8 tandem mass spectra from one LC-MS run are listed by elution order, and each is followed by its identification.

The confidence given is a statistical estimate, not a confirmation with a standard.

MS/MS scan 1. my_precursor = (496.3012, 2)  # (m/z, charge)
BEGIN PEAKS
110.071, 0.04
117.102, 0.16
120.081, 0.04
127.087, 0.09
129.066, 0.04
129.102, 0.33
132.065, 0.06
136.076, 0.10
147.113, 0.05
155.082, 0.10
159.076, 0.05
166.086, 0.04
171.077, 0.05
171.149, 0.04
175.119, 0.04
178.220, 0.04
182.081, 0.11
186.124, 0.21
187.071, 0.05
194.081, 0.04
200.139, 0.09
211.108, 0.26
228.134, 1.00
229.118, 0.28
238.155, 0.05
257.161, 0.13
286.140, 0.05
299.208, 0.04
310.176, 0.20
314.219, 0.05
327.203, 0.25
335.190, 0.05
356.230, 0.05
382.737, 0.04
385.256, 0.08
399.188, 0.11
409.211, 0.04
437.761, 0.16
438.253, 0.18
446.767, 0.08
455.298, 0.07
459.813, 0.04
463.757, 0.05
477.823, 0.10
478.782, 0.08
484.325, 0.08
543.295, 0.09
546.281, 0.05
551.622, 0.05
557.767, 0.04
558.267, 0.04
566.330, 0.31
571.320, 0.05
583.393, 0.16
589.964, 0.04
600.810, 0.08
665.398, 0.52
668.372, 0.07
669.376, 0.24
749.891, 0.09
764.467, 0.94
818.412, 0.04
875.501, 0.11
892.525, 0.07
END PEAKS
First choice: VQVVAGKKY (prob. 99%)
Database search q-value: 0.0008
Protein's organism: Homo sapiens
Residues whose order the peaks leave open: A5-K7
Interpreted peaks: b2 228.134 | y7 764.467 | y6 665.398 | y5 566.330 | b2-NH3 211.108 | b3 327.203 | internal GK 186.124 | y2 310.176 | y8-NH3++ 438.253 | internal AGK 257.161 | y1 182.081 | y8-NH3 875.501 | Imm-Y 136.076 | a2 200.139 | y8++ 446.767 | internal AGKK 385.256 | y8 892.525 | internal VAGK 356.230 | internal GKK 314.219 | internal AG 129.066 | a3 299.208 | y7++ 382.737

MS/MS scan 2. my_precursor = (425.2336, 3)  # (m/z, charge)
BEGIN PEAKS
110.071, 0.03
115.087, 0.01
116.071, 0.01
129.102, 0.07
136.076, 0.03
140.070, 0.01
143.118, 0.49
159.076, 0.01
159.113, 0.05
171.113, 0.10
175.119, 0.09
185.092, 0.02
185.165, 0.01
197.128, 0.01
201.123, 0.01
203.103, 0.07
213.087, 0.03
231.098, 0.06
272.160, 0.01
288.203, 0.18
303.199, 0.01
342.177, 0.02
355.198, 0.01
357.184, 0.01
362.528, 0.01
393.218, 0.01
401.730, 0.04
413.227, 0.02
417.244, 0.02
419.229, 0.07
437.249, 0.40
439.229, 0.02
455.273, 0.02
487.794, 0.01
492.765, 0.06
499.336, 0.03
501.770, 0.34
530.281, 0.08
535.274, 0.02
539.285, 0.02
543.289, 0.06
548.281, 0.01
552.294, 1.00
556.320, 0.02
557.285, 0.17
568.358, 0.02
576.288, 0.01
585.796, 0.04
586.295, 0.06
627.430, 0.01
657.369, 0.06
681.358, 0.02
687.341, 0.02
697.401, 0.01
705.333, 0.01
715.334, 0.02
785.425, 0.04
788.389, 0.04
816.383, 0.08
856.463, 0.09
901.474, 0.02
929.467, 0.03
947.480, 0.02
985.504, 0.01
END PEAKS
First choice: GLTEAQTRELR (prob. 99%)
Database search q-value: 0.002
Protein's organism: Homo sapiens
Residues whose order the peaks leave open: G1-L2, Q6-R8
Interpreted peaks: y9++ 552.294 | a2 143.118 | y7++ 437.249 | y8++ 501.770 | y2 288.203 | b2 171.113 | y1 175.119 | y7-NH3 856.463 | internal TE-CO 203.103 | precursor-H2O+++ 419.229 | y8-H2O++ 492.765 | y5-NH3 657.369 | internal TE 231.098 | y9-H2O++ 543.289 | y6++ 401.730 | y6-NH3 785.425 | internal TE-H2O 213.087 | y3 417.244 | y4-NH3 556.320 | b3 272.160 | y6-NH3++ 393.218 | y8-NH3 985.504

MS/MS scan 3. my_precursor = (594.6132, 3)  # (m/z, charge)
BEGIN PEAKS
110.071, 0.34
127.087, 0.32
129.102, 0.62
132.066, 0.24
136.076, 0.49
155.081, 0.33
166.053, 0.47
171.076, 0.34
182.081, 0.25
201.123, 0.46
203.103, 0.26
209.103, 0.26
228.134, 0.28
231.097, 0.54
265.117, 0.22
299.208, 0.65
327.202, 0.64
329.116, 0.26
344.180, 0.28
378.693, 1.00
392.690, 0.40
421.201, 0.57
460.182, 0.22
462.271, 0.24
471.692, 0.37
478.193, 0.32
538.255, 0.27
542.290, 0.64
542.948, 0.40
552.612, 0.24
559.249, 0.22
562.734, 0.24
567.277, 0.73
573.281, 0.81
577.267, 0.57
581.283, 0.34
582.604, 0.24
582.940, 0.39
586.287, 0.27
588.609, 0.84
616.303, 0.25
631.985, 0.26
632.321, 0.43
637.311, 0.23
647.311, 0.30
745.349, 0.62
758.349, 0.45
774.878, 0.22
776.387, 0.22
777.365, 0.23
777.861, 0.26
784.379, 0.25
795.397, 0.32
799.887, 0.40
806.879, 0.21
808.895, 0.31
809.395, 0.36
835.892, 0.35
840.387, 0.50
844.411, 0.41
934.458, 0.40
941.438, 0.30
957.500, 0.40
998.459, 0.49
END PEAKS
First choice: DLDRFHGTSSRIGSSM(ox) (prob. 90%)
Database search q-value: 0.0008
Protein's organism: Homo sapiens
Residues whose order the peaks leave open: D1-L2, D3-F5, S9-S15
Interpreted peaks: precursor-H2O+++ 588.609 | precursor-CH4SO+++ 573.281 | b7++ 421.201 | y8 840.387 | y10 998.459 | y1 166.053 | a2 201.123 | y10-CH4SO 934.458 | b15-H2O++ 799.887 | b6++ 392.690 | b15++ isotope 809.395 | Imm-H 110.071 | b15++ 808.895 | b5 647.311 | y9 941.438 | y14++ isotope 777.861 | b6 784.379 | y14++ 777.365 | y11-H2O++ 559.249 | y8-CH4SO 776.387

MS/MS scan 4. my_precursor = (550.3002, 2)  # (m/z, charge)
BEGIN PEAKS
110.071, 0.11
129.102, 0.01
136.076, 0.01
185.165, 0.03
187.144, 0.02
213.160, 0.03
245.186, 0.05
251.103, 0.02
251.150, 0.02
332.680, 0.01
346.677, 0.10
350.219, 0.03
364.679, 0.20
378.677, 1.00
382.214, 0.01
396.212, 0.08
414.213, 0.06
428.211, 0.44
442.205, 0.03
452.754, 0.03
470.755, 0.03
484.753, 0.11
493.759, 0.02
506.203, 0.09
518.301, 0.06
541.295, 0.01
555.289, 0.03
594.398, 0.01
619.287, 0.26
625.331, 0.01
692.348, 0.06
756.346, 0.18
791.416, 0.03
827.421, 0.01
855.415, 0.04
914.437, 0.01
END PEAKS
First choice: RM(ox)SDLHVLL (prob. 99%)
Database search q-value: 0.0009
Protein's organism: Homo sapiens
Residues whose order the peaks leave open: R1-D4
Interpreted peaks: b6++ 378.677 | b7++ 428.211 | b5 619.287 | b6 756.346 | Imm-H 110.071 | b8++ 484.753 | b4 506.203 | b6-CH4SO 692.348 | precursor-CH4SO++ 518.301 | y2 245.186 | b7 855.415 | b4-CH4SO 442.205 | internal VL 213.160 | internal VL-CO 185.165 | b5-CH4SO 555.289 | b7-CH4SO 791.416 | internal LHV 350.219 | internal LH 251.150 | a7 827.421 | precursor-H2O++ 541.295 | y5 594.398

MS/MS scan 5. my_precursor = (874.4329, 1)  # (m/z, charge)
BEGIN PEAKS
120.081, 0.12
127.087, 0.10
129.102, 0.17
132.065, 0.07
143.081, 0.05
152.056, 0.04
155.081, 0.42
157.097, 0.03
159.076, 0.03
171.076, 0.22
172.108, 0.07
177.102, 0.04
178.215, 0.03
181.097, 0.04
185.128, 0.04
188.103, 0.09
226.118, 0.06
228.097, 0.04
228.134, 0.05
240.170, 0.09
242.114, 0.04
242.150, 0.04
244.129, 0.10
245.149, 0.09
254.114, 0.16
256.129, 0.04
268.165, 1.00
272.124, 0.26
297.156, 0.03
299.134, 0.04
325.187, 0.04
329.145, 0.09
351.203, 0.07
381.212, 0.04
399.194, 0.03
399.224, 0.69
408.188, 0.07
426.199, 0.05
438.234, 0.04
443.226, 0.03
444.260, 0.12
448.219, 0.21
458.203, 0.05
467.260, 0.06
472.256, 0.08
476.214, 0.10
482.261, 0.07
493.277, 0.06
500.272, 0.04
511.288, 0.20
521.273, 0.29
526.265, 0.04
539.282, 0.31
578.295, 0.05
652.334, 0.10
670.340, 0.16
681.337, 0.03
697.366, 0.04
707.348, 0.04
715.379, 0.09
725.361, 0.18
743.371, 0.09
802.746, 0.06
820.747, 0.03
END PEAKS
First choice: GPAAGLEM(ox)L (prob. 90%)
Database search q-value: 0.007
Protein's organism: Homo sapiens
Residues whose order the peaks leave open: G1-P2, E7-L9
Interpreted peaks: b2 155.081 | y4 521.273 | a2 127.087 | y3 408.188 | b6 467.260 | b3 226.118 | y5 578.295 | b4 297.156
Probably mixed in: SPGSPLVSM (1+), giving b3 242.114 | b4 329.145 | b5 426.199 | b6 539.282

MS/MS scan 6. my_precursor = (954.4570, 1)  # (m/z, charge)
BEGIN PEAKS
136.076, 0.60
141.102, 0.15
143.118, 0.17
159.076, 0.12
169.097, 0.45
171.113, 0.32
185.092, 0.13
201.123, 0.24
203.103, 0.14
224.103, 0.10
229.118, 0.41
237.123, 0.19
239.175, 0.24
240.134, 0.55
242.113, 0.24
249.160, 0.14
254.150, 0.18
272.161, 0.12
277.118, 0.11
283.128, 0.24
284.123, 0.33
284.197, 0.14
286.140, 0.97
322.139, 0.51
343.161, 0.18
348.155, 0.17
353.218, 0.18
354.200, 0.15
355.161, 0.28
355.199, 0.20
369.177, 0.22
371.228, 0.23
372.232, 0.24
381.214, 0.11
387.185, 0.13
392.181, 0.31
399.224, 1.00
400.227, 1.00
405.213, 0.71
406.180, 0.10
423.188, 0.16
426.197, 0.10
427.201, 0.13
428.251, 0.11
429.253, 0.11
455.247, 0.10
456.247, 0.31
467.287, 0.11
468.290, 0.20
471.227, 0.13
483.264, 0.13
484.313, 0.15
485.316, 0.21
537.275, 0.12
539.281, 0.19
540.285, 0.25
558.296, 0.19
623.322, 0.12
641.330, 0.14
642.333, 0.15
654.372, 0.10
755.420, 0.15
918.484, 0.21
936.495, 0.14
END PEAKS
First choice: SAYIDPAAF (prob. 90%)
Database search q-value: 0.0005
Protein's organism: Homo sapiens
Residues whose order the peaks leave open: S1-A2, I4-D5, P6-A7, A8-F9
Interpreted peaks: y4 405.213 | Imm-Y 136.076 | b3 322.139 | y2 237.123 | b2 159.076

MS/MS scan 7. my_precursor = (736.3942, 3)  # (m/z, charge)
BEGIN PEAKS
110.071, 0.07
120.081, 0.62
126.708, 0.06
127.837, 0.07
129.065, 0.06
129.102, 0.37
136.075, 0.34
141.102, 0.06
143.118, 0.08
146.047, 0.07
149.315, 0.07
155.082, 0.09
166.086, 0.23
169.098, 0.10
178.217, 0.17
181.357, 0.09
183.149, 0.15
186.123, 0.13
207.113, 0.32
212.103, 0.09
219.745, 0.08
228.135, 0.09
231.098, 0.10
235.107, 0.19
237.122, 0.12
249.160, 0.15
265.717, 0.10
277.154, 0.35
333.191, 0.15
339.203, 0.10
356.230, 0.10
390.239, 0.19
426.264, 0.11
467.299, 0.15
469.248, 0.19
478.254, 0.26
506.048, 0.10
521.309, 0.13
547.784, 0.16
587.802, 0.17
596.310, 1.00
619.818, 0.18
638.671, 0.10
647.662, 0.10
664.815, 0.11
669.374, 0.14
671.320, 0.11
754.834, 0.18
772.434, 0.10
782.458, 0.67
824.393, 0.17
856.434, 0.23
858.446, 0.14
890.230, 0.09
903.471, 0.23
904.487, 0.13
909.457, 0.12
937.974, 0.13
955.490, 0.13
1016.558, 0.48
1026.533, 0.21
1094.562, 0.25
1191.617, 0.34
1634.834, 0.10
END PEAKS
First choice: FSPLQKAMLPPNSFQGKVAF (prob. 90%)
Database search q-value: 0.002
Protein's organism: Homo sapiens
Residues whose order the peaks leave open: F1-S2, P3-A7, P11-Q15, G16-V18
Interpreted peaks: y11++ 596.310 | Imm-F 120.081 | b9 1016.558 | y11 1191.617 | a2 207.113 | y10 1094.562 | y1 166.086 | b8 903.471 | b2 235.107 | y11-NH3++ 587.802 | y10++ 547.784 | internal PLQK 467.299 | internal PLQKAM 669.374 | y5 521.309 | y2 237.122 | internal PLQ 339.203 | b7 772.434 | internal GKVA 356.230

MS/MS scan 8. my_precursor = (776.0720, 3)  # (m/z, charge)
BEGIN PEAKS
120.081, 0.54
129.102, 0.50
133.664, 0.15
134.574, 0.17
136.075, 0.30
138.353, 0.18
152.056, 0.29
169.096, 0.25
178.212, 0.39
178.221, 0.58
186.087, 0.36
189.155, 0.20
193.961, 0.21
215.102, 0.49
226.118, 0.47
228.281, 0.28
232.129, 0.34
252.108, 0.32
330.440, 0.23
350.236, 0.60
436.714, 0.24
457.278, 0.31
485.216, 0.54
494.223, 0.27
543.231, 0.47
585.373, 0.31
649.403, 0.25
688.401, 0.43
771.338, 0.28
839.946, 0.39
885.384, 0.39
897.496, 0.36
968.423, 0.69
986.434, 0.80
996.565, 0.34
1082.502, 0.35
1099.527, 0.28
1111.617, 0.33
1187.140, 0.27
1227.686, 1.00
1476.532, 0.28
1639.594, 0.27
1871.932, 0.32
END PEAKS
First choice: NHGYALDNTLPAGWKPLFVNV (prob. 90%)
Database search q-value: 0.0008
Protein's organism: Homo sapiens
Residues whose order the peaks leave open: N1-H2, G3-A5, L6-D7, P11-K15, P16-V19, N20-V21
Interpreted peaks: y11 1227.686 | b9 986.434 | b9-H2O 968.423 | Imm-F 120.081 | y2-NH3 215.102 | b5 543.231 | internal PAG 226.118 | y6 688.401 | b8 885.384 | y2 232.129 | b2 252.108 | internal PLFV 457.278 | Imm-Y 136.075 | b7 771.338 | internal PA 169.096

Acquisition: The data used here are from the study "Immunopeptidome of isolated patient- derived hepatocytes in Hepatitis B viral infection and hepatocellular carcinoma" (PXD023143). Species of origin: Homo sapiens. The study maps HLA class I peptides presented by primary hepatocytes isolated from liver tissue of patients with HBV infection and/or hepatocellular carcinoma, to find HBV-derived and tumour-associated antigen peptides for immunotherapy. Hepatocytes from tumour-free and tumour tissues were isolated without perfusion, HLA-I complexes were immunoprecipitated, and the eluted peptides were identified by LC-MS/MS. Recorded for this sample: extract: HLA-I bound peptides (immunoprecipitation). The peptides under study were measured in the absence of a protease digestion step. Acquisition: HCD on Orbitrap Fusion Lumos.